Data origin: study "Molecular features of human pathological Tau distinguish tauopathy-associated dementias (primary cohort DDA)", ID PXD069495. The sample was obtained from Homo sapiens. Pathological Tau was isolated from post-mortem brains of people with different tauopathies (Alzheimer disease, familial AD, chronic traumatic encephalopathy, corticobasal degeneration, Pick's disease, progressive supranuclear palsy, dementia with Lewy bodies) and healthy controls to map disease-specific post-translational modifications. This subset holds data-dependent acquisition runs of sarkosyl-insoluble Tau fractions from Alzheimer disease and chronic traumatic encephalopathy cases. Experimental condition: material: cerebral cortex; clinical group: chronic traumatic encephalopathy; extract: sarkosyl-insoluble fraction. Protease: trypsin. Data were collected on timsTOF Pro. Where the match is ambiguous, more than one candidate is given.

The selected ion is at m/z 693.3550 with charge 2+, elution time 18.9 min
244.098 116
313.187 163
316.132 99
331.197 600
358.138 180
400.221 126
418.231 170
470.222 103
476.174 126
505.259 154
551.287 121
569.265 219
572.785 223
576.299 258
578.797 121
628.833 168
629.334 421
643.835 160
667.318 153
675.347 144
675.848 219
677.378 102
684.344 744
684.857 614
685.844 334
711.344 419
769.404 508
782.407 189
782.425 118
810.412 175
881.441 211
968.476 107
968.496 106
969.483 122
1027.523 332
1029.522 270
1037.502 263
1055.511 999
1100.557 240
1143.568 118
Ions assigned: 313.187 [y3-18], 331.197 [y3], 400.221 [y4-18], 418.231 [y4], 505.259 [y5], 569.265 [b5], 576.299 [y6], 628.833 [y13^2], 684.344 [p-18^2], 711.344 [b7], 810.412 [b8], 881.441 [b9], 968.476 [b10], 969.483 [b10+i], 1037.502 [b11-18], 1055.511 [b11], 1100.557 [y12]
Best candidate: ERPGEAAVASSPSK [very high, 99%]
Formula: C57H96N18O22; Error: +0.6 ppm; Cleavages seen: 8 of 13; From protein: Myristoylated alanine-rich C-kinase substrate (MARCKS, P29966); Location: 17-30; Measured neutral mass: 1384.695 Da; Cleavage: one end was not made by the enzyme